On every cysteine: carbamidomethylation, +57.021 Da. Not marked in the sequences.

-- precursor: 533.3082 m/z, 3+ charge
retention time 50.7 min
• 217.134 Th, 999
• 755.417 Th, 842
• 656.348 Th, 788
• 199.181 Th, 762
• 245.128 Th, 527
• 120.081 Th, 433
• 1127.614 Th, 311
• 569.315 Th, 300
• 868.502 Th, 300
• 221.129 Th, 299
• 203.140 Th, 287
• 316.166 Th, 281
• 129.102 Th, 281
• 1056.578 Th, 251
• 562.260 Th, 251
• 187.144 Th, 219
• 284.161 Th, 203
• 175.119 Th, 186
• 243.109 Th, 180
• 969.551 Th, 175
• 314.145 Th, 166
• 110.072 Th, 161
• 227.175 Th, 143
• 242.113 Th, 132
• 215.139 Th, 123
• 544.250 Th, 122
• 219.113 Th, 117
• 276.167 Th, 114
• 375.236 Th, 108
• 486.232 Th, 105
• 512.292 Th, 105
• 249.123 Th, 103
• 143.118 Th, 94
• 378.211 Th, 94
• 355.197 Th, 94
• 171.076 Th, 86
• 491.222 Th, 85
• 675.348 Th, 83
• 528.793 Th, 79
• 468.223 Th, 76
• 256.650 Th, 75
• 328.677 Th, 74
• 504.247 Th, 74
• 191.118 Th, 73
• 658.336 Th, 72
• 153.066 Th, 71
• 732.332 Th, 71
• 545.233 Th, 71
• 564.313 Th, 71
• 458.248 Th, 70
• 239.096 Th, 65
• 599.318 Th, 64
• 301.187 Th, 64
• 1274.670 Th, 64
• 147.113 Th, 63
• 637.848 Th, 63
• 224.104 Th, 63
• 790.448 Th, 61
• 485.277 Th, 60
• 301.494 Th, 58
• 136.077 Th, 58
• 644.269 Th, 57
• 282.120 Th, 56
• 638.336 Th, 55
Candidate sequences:
#1 IIPFASTIVSGHVTR: secure, 99%
Modifications: none; Calculated mass: 1596.8988 Da; Precursor error: +2.5 ppm; Order not fixed by the main ion series: none
Peak identities:
  110.072 imm H
  120.081 imm F
  175.119 y1
  187.144 internal TI-CO
  191.118 internal FA-CO
  199.181 a2
  215.139 internal TI
  217.134 internal PF-CO
  219.113 internal FA
  227.175 b2
  245.128 internal PF
  256.650 y4++
  276.167 y2
  282.120 internal SGH
  316.166 internal PFA
  328.677 y6++
  375.236 y3
  378.211 y7++
  485.277 y9++
  504.247 internal PFAST
  512.292 y4
  528.793 y10++
  564.313 y11++
  569.315 y5
  637.848 y12++
  638.336 y6-H2O
  656.348 y6
  755.417 y7
  868.502 y8
  969.551 y9
  1056.578 y10
  1127.614 y11

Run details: Source organism: Streptomyces peucetius subsp. caesius. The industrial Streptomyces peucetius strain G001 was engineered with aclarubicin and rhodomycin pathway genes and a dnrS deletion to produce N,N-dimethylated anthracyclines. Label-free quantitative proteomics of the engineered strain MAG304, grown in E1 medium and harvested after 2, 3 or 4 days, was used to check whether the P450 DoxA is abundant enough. Protease: trypsin. Run on Q Exactive HF, fragmented with HCD.